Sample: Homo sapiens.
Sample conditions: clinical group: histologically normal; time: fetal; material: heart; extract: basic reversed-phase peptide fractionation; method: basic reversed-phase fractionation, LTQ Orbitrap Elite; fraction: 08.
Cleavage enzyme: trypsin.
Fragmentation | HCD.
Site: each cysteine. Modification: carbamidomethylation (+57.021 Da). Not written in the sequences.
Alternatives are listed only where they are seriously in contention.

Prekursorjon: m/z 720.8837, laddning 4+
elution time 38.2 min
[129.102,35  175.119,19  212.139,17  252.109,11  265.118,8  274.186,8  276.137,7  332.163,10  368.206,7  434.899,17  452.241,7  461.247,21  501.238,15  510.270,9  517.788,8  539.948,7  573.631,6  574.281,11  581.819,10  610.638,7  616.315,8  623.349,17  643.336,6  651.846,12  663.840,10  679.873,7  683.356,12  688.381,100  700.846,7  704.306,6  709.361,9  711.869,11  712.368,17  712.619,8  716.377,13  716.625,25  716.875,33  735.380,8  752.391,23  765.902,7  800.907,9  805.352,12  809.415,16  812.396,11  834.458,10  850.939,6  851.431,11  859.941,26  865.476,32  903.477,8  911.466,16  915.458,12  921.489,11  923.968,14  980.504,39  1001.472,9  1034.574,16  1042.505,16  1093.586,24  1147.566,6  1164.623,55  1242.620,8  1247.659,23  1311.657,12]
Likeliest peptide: NHLRVVDSLQTSLDAETRSRNEALR 0.90
Explained intensity: 42%; Protein: Myosin-7 (MYH7, P12883); Taxon: Homo sapiens
Assigned peaks: y1 (175.12), b2 (252.11), y9+++ (368.21), y11+++ (434.90), b8-H2O++ (452.24), b8++ (461.25), b9++ (517.79), y14+++ (539.95), y15+++ (573.63), b10++ (581.82), y16+++ (616.32), y11-NH3++ (643.34), y11++ (651.85), y12-NH3++ (700.85), y12++ (709.36), parent-H2O++++ (716.38), parent-NH3++++ (716.63), parent-NH3++++ isotope (716.88), y13++ (765.90), y14-NH3++ (800.91), y14++ (809.42), b7 (834.46), y15-H2O++ (850.94), y15-NH3++ (851.43), y15++ (859.94), b8-H2O (903.48), y16-NH3++ (915.46), b8 (921.49), y16++ (923.97), y17++ (980.50), b9 (1034.57)